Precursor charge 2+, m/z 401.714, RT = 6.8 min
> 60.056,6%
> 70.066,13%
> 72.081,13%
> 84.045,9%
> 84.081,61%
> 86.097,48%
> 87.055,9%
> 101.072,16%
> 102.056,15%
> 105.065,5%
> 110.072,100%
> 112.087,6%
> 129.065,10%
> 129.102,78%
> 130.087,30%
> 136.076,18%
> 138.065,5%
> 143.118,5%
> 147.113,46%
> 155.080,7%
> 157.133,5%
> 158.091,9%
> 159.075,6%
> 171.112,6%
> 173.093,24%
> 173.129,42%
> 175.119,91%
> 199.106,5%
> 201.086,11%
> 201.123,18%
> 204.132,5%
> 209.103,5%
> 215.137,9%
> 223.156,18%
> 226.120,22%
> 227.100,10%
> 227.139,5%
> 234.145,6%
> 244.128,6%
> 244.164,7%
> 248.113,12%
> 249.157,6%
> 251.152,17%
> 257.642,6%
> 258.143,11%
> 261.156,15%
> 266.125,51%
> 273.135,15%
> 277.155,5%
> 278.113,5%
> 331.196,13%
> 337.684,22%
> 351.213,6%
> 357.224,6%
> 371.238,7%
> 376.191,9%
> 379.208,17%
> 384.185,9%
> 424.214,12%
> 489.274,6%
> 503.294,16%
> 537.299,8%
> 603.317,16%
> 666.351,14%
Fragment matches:
84.081: immonium K-NH3
86.097: immonium L/I
87.055: immonium N
101.072: a2
110.072: immonium H
129.065: b2
129.102: y1-H2O
130.087: y1-NH3
136.076: immonium Y
147.113: y1
244.128: y2-NH3
248.113: b3-H2O
261.156: y2
266.125: b3
337.684: y5²⁺
351.213: a4
379.208: b4
424.214: y3
537.299: y4
Candidate sequences:
- GAHIYNK 99%
Modified residues: none
Bond coverage: 5 of 6
From protein: Threonine--tRNA ligase, cytoplasmic (tars-1, P52709)

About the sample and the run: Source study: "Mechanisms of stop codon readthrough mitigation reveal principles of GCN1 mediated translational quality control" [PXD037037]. The study covers Caenorhabditis elegans and Homo sapiens. The digestion used trypsin. The instrument in this experiment was Q Exactive HF; ions were fragmented by HCD.